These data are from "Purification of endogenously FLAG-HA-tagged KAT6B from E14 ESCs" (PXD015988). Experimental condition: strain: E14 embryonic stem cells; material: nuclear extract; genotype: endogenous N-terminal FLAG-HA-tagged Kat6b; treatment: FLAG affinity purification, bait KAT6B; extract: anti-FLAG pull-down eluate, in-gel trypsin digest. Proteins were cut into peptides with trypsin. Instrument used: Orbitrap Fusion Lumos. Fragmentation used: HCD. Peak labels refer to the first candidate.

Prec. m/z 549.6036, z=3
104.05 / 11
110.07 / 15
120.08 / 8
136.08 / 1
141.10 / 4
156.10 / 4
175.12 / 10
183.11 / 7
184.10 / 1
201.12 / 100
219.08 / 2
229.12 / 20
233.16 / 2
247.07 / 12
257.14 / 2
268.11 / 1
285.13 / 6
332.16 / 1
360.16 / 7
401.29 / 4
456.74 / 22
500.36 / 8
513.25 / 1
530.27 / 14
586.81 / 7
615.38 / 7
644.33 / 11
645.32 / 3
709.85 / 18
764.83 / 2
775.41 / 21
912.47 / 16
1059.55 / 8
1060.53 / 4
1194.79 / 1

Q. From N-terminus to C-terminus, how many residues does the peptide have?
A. A total of 13 residues.

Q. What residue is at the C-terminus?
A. R, that is, arginine.

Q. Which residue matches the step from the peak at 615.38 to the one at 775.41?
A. The spacing comes out at 160.03. That corresponds to cysteine (C) with carbamidomethylation, residue mass 160.03.

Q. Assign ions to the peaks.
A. {"175.12": "y1 +R", "401.29": "y3 +LI", "500.36": "y4 +V", "615.38": "y5 +D", "775.41": "y6 +C(cam)", "912.47": "y7 +H", "456.74": "y7^2+", "1059.55": "y8 +F", "530.27": "y8^2+", "586.81": "y9^2+ +I", "644.33": "y10^2+ +D", "709.85": "y11^2+ +M", "229.12": "b2 +DL", "360.16": "b3 +M", "201.12": "a2", "332.16": "a3", "219.08": "int MD-CO", "247.07": "int MD", "257.14": "int FH-CO", "285.13": "int FH", "513.25": "int DIFH", "104.05": "immonium M", "110.07": "immonium H", "120.08": "immonium F"}

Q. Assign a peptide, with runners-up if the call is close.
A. DLMDIFHC(cam)DVLIR (0.99)

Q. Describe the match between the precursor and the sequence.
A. The theoretical m/z is 549.6058, which gives an error of -4.0 ppm.

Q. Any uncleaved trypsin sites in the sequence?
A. No missed cleavages.